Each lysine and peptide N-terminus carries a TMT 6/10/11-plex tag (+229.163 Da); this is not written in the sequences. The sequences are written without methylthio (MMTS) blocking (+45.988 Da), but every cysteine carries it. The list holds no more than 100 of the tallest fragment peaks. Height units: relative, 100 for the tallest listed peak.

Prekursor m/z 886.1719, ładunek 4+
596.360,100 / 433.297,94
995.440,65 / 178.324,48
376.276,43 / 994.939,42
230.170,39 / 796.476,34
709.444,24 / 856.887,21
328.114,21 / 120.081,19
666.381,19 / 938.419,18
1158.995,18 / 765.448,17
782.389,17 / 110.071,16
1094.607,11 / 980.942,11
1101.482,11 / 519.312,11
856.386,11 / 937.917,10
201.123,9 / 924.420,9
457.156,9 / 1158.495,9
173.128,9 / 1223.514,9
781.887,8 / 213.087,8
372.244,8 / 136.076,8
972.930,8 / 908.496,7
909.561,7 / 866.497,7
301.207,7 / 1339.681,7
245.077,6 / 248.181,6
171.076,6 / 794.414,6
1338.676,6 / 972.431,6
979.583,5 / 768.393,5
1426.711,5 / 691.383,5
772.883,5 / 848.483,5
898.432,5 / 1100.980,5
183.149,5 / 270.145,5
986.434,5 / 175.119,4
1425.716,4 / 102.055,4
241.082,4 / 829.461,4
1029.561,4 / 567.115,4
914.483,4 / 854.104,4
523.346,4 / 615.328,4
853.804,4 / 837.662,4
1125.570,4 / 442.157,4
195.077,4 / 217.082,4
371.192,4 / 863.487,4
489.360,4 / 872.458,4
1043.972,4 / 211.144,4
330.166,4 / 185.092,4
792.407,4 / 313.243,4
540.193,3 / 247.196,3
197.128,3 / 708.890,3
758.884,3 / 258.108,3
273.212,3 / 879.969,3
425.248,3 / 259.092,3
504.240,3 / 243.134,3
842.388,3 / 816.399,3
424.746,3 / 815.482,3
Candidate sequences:
* AAFFVTLDEDSHCYNPDDETSLSLYGK | high
PTMs: only the fixed ones; Monoisotopic mass: 3540.6471 Da; Neutral mass: 3540.658 Da
Fragment annotation: {"imm(E)": 102.055, "imm(H)": 110.071, "imm(F)": 120.081, "imm(Y)": 136.076, "internal VT-CO": 173.128, "internal PD-CO": 185.092, "internal VT": 201.123, "internal PD": 213.087, "internal DE-CO": 217.082, "intact tag": 230.170, "internal DE": 245.077, "a1": 273.212, "b1": 301.207, "internal PDD": 328.114, "internal TLD": 330.166, "b2": 372.244, "y1": 376.276, "y2": 433.297, "internal NPDD": 442.157, "internal PDDE": 457.156, "b3": 519.312, "y3": 596.360, "b4": 666.381, "y4": 709.444, "b5": 765.448, "y12-H2O^2": 768.393, "b12-H2O^2": 772.883, "b12^2": 781.887, "y5": 796.476, "b6-H2O": 848.483, "b13^2": 856.386, "b13^2+i": 856.887, "b6": 866.497, "y6": 909.561, "b14^2": 937.917, "b14^2+i": 938.419, "b7": 979.583, "b15-NH3^2": 986.434, "b15^2": 994.939, "b15^2+i": 995.440, "b8": 1094.607, "b17^2": 1100.980, "b17^2+i": 1101.482, "b18^2": 1158.495, "b18^2+i": 1158.995, "b10": 1338.676, "b10+i": 1339.681, "b11": 1425.716, "b11+i": 1426.711}

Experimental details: Organism(s): Mus musculus. Sample details: strain: C57BL/6J; material: quadriceps muscle; extract: TiO2 phosphopeptide enrichment (acetyl-lysine flow-through); sex: male; mixed groups: young, aged, aged + Corylin, pooled reference. enzyme=trypsin. Run on Orbitrap Fusion Lumos.